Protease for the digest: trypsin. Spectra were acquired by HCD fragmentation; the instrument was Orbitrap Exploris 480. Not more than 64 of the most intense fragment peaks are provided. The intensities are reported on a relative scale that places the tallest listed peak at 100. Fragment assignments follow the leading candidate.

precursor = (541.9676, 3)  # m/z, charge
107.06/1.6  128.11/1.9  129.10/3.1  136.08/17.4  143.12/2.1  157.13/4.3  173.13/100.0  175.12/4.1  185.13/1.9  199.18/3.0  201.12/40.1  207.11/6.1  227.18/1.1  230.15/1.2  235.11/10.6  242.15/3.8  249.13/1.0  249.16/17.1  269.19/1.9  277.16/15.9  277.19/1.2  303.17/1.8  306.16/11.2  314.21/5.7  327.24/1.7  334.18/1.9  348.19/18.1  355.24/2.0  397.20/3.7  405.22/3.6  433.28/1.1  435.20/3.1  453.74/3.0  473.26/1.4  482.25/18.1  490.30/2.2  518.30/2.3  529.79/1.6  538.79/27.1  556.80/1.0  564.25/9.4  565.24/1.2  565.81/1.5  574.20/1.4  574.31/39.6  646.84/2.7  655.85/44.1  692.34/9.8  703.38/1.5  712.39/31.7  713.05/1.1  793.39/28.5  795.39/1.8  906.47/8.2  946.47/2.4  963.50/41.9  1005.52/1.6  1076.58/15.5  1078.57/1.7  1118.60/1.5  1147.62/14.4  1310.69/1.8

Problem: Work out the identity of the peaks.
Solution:
ion	m/z
a(2)	173.13
y(11)^2	655.85
y(8)	963.50
b(2)	201.12
y(10)^2	574.31
y(12)^2	712.39
y(6)	793.39
y(9)^2	538.79
internal LYA	348.19
y(8)^2	482.25
imm Y	136.08
internal LY-CO	249.16
internal LY	277.16
y(9)	1076.58
y(10)	1147.62
y(2)	306.16
internal YA	235.11
y(5)	692.34
y(4)	564.25
y(7)	906.47
internal YA-CO	207.11
b(3)	314.21
internal AL-CO	157.13
y(1)	175.12
internal ALG	242.15
y(6)^2	397.20
internal YALG	405.22
y(3)	435.20
internal LL-CO	199.18
y(7)^2	453.74
y(11)-H2O^2	646.84
y(8)-NH3	946.47
internal ALGL	355.24
internal AL	185.13
y(11)	1310.69
y(9)-H2O^2	529.79
y(12)-H2O^2	703.38
internal TK	230.15
internal LL	227.18

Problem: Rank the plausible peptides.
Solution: SLLYALGLTKEEMR - 99%

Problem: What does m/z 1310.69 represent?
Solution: Ion: y(11). m/z: 1310.69. Corresponds to the last 11 residues (YALGLTKEEMR), charge 1+.

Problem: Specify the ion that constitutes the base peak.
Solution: Peak at m/z 173.13, assigned a(2): the first 2 residues (SL), charge 1+, minus CO.